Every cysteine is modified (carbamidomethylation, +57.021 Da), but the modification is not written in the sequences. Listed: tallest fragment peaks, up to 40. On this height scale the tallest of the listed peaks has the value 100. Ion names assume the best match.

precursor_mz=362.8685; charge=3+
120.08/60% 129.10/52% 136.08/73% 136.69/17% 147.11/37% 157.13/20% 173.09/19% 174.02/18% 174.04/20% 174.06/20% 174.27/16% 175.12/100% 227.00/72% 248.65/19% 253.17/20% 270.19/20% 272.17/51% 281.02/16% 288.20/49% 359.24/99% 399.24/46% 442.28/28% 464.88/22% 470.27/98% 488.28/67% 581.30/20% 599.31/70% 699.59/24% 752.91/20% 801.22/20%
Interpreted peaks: 175.12 = y1; 253.17 = b2-NH3; 270.19 = b2; 288.20 = y2; 359.24 = y3; 399.24 = b3; 442.28 = a4; 470.27 = b4; 488.28 = y4; 581.30 = b5-H2O; 599.31 = b5
Ranked matches: {"LREAEEALR": 0.99}
Modified residues: none
Share of listed intensity explained: 51%
Bonds covered: 7 of 8
Protein's organism: Homo sapiens
Neutral mass: 1085.584 Da
Residues the ladder does not order: L1-R2

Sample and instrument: Derived from Homo sapiens. The study examines how POLD1 promotes bladder cancer by stabilizing MYC. Immunoprecipitation-mass spectrometry of Flag-POLD1 against Flag-Vector in 293T cells was used to find POLD1-interacting E3 ubiquitin ligases, identifying FBXW7. Experimental condition: strain: HEK 293T; material: cells; extract: anti-Flag immunoprecipitate. Proteolytic enzyme: trypsin. For these measurements the instrument was Orbitrap Exploris 480 and fragmentation was done by HCD.